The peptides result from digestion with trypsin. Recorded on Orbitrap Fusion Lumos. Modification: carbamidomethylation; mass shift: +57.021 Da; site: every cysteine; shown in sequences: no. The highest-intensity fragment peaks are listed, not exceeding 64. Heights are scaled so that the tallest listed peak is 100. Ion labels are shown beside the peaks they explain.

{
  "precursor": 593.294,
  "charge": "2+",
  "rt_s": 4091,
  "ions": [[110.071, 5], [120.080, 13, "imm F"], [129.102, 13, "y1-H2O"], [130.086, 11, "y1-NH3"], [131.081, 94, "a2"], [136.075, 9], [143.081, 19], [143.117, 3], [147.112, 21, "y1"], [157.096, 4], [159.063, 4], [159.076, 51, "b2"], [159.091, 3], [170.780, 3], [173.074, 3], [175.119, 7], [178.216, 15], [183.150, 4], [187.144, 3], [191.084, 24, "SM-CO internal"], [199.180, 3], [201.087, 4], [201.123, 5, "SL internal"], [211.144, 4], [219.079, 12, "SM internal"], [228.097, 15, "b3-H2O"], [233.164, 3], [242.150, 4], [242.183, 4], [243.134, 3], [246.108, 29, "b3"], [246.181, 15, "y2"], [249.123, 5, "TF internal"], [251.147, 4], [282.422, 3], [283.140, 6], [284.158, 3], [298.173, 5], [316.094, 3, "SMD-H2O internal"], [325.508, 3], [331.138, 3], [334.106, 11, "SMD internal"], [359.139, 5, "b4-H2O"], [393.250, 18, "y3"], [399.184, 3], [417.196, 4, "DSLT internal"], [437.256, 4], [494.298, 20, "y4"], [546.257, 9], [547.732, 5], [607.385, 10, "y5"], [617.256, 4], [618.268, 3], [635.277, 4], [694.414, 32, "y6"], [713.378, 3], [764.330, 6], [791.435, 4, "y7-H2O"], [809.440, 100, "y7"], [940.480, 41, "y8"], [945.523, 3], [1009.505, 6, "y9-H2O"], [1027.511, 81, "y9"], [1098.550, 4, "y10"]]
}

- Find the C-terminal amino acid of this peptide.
  That is lysine (K).

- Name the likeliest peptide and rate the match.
  SASMDSLTFVK, 99%

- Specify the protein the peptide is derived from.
  Carnitine O-acetyltransferase (CRAT, P43155), residues 470 to 480.

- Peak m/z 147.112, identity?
  Ion y1 is the peak at m/z 147.112: the last residue (K), charge 1+.

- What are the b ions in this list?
  b2 and b3.

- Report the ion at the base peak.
  Peak m/z 809.440 -> y7: the last 7 residues (DSLTFVK), charge 1+.